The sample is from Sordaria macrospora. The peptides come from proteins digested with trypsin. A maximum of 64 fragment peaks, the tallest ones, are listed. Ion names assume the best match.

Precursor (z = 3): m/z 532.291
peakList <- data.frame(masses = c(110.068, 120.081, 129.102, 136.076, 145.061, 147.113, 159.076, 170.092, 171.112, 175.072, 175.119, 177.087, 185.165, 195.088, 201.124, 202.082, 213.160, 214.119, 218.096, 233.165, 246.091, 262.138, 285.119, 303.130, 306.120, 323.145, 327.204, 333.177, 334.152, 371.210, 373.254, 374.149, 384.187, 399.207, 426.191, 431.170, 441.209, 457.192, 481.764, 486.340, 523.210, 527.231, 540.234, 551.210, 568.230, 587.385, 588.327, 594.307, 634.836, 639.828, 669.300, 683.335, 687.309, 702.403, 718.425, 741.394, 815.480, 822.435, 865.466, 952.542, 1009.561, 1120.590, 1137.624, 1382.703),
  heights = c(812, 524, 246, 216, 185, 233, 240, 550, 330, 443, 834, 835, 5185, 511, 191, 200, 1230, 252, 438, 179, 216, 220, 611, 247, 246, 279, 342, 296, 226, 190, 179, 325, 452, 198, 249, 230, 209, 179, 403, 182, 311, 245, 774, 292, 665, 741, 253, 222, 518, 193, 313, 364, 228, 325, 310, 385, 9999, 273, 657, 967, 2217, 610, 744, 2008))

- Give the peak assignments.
  - 175.119: y1+ +R
- 373.254: y3+ +VV
- 486.340: y4+ +L
- 587.385: y5+ +T
- 718.425: y6+ +M
- 815.480: y7+ +P
- 952.542: y8+ +H
- 1009.561: y9+ +G
- 1137.624: y10+ +Q
- 634.836: y11++ +M
- 1382.703: y12+ +N
- 741.394: y13++ +V
- 213.160: b2+ +LV
- 327.204: b3+ +N
- 1120.590: y10-NH3+
- 683.335: y12-NH3++
- 441.209: b4-NH3+
- 185.165: a2+
- 195.088: int GH
- 214.119: int VN
- 218.096: int NM-CO
- 246.091: int NM
- 323.145: int QGH
- 374.149: int NMQ
- 431.170: int NMQG

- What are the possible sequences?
  LVNMQGHPMTLVVR, 99%

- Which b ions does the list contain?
  b2 and b3.

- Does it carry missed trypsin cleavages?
  Zero missed sites.